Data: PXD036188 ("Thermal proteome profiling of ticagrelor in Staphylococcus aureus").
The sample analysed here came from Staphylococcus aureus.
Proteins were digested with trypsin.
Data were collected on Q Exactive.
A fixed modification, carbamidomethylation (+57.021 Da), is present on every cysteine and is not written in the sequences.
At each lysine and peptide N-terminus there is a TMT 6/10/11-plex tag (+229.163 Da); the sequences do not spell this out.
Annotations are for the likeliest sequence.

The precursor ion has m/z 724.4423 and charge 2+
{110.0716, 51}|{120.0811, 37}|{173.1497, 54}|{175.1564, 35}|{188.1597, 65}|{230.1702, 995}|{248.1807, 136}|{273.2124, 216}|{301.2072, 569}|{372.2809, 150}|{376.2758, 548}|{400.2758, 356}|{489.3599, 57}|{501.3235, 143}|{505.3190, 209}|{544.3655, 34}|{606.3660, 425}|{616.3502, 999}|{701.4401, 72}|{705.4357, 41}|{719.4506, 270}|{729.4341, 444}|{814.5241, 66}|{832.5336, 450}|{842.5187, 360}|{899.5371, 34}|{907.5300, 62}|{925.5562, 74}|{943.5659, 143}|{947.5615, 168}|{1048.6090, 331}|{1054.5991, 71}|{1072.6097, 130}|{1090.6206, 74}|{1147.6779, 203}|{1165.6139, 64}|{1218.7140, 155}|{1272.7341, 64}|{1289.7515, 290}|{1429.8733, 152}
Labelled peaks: 376.2758 -> y1+, 505.3190 -> y2+, 606.3660 -> y3+, 719.4506 -> y4+, 832.5336 -> y5+, 947.5615 -> y6+, 1048.6090 -> y7+, 1147.6779 -> y8+, 301.2072 -> b1+, 400.2758 -> b2+, 501.3235 -> b3+, 616.3502 -> b4+, 729.4341 -> b5+, 842.5187 -> b6+, 943.5659 -> b7+, 1072.6097 -> b8+, 701.4401 -> y4-H2O+, 814.5241 -> y5-H2O+, 925.5562 -> b7-H2O+, 1054.5991 -> b8-H2O+, 273.2124 -> a1+, 372.2809 -> a2+, 230.1702 -> tag ion
Sequences that fit: {"AVTDLLTEK": 0.99}
Molecular formula: C59[13C]8H116N12[15N]2O20
Mass error: +0.1 ppm
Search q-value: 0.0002
Observed mass: 1446.870 Da